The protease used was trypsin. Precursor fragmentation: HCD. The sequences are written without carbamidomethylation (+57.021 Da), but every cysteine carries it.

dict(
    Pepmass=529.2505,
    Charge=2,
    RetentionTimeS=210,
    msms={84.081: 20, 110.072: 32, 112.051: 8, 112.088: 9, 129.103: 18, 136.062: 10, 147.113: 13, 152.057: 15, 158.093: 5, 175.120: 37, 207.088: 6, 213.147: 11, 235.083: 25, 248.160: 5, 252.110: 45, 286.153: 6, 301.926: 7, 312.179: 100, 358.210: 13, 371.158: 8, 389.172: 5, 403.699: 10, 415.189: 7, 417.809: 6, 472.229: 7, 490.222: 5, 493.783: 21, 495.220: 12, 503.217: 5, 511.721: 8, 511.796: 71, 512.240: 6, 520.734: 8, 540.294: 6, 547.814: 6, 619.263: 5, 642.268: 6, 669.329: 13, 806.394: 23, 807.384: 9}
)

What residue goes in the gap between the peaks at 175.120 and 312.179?
The match is histidine (H): gap 137.059, residue mass 137.059.

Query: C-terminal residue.
The residue is arginine (R).

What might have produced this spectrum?
1) NHHELDHR: 0.99

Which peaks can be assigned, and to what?
imm(H) at 110.072, imm(R-NH3) at 112.088, y1-NH3 at 158.093, y1 at 175.120, b2-NH3 at 235.083, b2 at 252.110, y2 at 312.179, b3-H2O at 371.158, b3 at 389.172, y6++ at 403.699, y7++ at 472.229, internal-HELD at 495.220, prec-NH3++ at 520.734, y4 at 540.294, y5 at 669.329, y6 at 806.394

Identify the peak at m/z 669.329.
The m/z 669.329 peak is y5, meaning the last 5 residues (ELDHR), charge 1+.

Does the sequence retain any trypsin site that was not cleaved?
Missed sites: 0.

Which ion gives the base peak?
It is y2 at m/z 312.179: the last 2 residues (HR), charge 1+.